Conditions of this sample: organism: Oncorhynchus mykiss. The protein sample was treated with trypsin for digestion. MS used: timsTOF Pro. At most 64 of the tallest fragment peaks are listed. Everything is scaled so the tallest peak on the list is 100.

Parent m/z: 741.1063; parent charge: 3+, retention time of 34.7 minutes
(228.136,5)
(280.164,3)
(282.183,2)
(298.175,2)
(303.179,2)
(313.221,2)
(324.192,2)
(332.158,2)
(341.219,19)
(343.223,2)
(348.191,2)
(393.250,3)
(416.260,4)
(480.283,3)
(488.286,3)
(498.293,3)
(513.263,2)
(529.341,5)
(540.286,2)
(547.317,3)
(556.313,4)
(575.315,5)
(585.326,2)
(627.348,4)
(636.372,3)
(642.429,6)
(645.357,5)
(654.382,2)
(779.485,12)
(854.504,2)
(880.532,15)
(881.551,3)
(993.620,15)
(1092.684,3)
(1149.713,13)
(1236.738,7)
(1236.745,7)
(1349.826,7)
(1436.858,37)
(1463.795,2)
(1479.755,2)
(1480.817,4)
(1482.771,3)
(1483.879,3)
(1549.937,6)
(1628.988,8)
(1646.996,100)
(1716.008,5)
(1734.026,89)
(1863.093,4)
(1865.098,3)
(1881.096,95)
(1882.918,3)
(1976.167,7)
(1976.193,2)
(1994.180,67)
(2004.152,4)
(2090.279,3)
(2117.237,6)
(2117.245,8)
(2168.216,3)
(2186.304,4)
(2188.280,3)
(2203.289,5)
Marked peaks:
303.179  y3 +GAR
416.260  y4 +L
529.341  y5 +L
642.429  y6 +L
779.485  y7 +H
880.532  y8 +T
993.620  y9 +L
1092.684  y10 +V
1149.713  y11 +G
1236.745  y12 +S
1349.826  y13 +I
1436.858  y14 +S
1549.937  y15 +I
1646.996  y16 +P
1734.026  y17 +S
1881.096  y18 +F
1994.180  y19 +L
228.136  b2 +NL
341.219  b3 +L
488.286  b4 +F
575.315  b5 +S
1976.167  b19
1628.988  y16-H2O
1716.008  y17-H2O
1863.093  y18-H2O
324.192  b3-NH3
313.221  a3
280.164  internal-SPI-H2O
298.175  internal-SPI
332.158  internal-FSP
348.191  internal-LFS
498.293  internal-PISIS
Plausible peptides: {"NLLFSPISISGVLTHLLLGAR": 0.99}
Chemical formula: C103H173N27O27; Error: -1.1 ppm; Explained intensity: 84%; Cleavages seen: 18 of 20; Residues the ladder does not order: N1-L2, A20-R21